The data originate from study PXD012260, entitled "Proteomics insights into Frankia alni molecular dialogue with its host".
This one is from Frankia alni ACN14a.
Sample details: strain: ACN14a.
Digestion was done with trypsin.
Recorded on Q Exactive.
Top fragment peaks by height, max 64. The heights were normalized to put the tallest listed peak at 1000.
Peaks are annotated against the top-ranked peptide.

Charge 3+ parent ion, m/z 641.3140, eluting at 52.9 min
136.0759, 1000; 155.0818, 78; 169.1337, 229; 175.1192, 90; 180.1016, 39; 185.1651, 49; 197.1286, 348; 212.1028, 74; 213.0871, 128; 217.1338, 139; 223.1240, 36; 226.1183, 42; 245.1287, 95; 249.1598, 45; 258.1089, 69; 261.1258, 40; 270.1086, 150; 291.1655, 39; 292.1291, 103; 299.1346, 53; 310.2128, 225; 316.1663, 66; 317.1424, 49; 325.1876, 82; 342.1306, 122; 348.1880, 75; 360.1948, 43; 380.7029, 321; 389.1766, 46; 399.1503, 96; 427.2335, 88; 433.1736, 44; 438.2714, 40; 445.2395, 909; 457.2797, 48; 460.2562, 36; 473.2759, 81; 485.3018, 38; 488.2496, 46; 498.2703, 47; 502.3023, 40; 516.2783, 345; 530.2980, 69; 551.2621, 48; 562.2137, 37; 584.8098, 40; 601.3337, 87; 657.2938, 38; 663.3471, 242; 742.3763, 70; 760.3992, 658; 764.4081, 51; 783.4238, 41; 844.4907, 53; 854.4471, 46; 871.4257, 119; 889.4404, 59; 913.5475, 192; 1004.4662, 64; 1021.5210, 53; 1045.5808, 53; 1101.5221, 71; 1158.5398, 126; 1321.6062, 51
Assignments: 291.1655: y3 | 348.1880: y4 | 445.2395: y5 | 223.1240: y5 2+ | 516.2783: y6 | 663.3471: y7 | 760.3992: y8 | 380.7029: y8 2+ | 889.4404: y9 | 1004.4662: y10 | 1101.5221: y11 | 551.2621: y11 2+ | 1158.5398: y12 | 1321.6062: y13 | 292.1291: b3 | 488.2496: b5 | 601.3337: b6 | 427.2335: y5-H2O | 498.2703: y6-H2O | 871.4257: y9-H2O | 460.2562: a5 | 155.0818: GP internal | 169.1337: PV-CO internal | 197.1286: PV internal | 212.1028: PGG internal | 213.0871: PD internal | 217.1338: PF-CO internal | 226.1183: APG internal | 245.1287: PF internal | 261.1258: YP internal | 270.1086: GPD internal | 299.1346: PGGS internal | 310.2128: PVL internal | 316.1663: PFA internal | 342.1306: PDE internal | 360.1948: YPV internal | 399.1503: GPDE internal | 433.1736: YGPD internal | 473.2759: YPVL internal | 530.2980: PVLYG internal | 136.0759: immonium Y
Potential peptides:
- GAYPVLYGPDEPFAPGGSK: secure
PTMs: none; Formula: C90H128N20O27; Calculated mass: 1920.9258 Da; Mass error: -2.9 ppm; Explained intensity: 84%; Bonds covered: 13 of 18; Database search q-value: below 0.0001; Protein: Transketolase (TK) (tktB, Q0RP63); Taxon: Frankia alni; Neutral mass: 1920.920 Da